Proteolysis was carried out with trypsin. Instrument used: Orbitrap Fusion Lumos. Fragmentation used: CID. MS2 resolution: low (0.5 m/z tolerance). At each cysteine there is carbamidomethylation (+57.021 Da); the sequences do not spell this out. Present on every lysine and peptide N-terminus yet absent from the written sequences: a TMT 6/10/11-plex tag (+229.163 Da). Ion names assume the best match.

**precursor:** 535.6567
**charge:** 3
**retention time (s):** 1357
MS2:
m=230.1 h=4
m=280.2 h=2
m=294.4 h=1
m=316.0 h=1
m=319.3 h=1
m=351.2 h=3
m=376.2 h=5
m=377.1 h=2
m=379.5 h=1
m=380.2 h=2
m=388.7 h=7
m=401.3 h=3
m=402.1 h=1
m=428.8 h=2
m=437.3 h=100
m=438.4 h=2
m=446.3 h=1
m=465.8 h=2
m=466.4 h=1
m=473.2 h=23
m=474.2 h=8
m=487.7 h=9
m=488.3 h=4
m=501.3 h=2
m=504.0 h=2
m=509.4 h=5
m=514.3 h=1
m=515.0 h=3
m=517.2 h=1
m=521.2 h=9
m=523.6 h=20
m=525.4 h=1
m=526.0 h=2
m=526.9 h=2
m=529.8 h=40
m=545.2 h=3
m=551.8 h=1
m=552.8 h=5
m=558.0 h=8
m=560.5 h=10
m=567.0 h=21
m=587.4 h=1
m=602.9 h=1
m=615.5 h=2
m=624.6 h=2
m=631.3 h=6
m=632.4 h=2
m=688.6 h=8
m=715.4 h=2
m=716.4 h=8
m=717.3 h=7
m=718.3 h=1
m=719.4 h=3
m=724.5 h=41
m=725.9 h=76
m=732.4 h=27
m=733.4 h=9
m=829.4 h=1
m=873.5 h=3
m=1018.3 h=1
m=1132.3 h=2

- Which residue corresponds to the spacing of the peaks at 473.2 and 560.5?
  The separation is 87.3, consistent with serine (S) at residue mass 87.0.

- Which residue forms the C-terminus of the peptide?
  Residue: lysine (K).

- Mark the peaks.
  y1 +K (376.2); y2 +P (473.2); y3 +S (560.5); y4 +A (631.3); y5 +T (732.4); b2^2 +KN (351.2); b4 +GD (873.5); b4^2 (437.3); b5^2 +T (487.7); b6^2 +A (523.6); b7^2 +S (567.0); b8^2 +P (615.5); y5-NH3 (715.4); b7-H2O^2 (558.0); precursor-H2O^3 (529.8); y1 13C (377.1); y2 13C (474.2); y4 13C (632.4); y5 13C (733.4)

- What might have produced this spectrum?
  1) KNGDTASPK (99%)